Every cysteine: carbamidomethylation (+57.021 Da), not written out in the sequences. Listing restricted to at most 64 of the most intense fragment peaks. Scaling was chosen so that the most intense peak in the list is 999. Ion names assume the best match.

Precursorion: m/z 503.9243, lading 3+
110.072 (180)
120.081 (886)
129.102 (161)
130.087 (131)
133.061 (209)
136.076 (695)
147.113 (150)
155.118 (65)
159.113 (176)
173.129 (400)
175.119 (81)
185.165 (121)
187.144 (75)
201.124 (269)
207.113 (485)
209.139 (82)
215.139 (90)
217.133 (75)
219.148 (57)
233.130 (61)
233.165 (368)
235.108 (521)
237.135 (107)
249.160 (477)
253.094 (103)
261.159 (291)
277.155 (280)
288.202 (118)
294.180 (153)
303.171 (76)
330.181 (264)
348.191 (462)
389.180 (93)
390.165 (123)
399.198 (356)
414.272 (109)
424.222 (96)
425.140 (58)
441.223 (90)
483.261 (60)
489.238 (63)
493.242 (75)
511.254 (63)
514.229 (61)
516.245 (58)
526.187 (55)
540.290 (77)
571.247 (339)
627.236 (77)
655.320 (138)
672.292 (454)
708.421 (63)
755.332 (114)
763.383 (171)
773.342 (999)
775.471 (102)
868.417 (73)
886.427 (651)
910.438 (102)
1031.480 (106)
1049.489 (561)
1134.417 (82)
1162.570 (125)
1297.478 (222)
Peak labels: 147.113 = y1+ +K, 399.198 = y3+ +HD, 514.229 = y4+ +D, 571.247 = y5+ +G, 672.292 = y6+ +T, 773.342 = y7+ +T, 886.427 = y8+ +L, 1049.489 = y9+ +Y, 1162.570 = y10+ +L, 655.320 = y11++ +F, 201.124 = b2+ +LS, 348.191 = b3+ +F, 129.102 = y1-H2O+, 130.087 = y1-NH3+, 755.332 = y7-H2O+, 868.417 = y8-H2O+, 1031.480 = y9-H2O+, 516.245 = y9-H2O++, 330.181 = b3-H2O+, 173.129 = a2+, 187.144 = int(LT-CO), 207.113 = int(SF-CO), 215.139 = int(LT), 233.165 = int(FL-CO), 235.108 = int(SF), 249.160 = int(LY-CO), 253.094 = int(DH), 261.159 = int(FL), 277.155 = int(LY), 424.222 = int(FLY), 425.140 = int(GDHD), 511.254 = int(SFLY), 110.072 = imm H, 120.081 = imm F, 136.076 = imm Y
Peptide matches:
- LSFLYLTTGDHDK [0.99]
Mods: none
Formula: C69H104N16O22
Theoretical neutral mass: 1508.7511 Da
Bonds covered: 10 of 12
Observed mass: 1508.751 Da
Stretches of unproven order: L1-S2, H11-D12

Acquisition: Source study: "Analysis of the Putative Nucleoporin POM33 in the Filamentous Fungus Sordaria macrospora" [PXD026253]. The material is from Sordaria macrospora. Experimental condition: material: mycelium; medium: biomalt maize medium (BMM), liquid; time: 3 days growth; extract: anti-TagRFP-T pulldown, in-gel tryptic digest. Enzymatic digestion was performed using trypsin. Recorded on Q Exactive HF. The software merged each recognised isotope cluster into one peak at charge 1.